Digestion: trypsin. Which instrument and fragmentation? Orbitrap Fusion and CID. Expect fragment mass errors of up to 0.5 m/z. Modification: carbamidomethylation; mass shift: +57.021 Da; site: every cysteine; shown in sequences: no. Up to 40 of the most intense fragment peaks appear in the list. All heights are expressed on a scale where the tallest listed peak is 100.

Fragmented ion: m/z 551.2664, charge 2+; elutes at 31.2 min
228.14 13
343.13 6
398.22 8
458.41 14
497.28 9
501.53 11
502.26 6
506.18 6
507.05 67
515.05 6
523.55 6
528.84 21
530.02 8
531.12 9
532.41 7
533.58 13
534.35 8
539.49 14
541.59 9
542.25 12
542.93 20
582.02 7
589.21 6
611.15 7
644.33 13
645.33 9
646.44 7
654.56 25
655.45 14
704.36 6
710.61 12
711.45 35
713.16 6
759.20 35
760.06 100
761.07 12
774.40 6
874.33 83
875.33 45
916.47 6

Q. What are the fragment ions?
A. 228.14 b2; 343.13 b3; 398.22 y3; 497.28 y4; 542.25 p-H2O²⁺; 644.33 y5; 704.36 b6; 759.20 y6; 874.33 y7; 875.33 y7 M+1

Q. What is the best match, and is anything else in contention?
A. VQDDFVEIH
ID confidence: very strong

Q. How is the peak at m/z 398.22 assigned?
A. The peak at m/z 398.22 is assigned to y3, which represents the last 3 residues (EIH), charge 1+.

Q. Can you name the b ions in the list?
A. b2, b3 and b6.

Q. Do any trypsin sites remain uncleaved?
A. None.

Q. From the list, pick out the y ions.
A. y3, y4, y5, y6 and y7.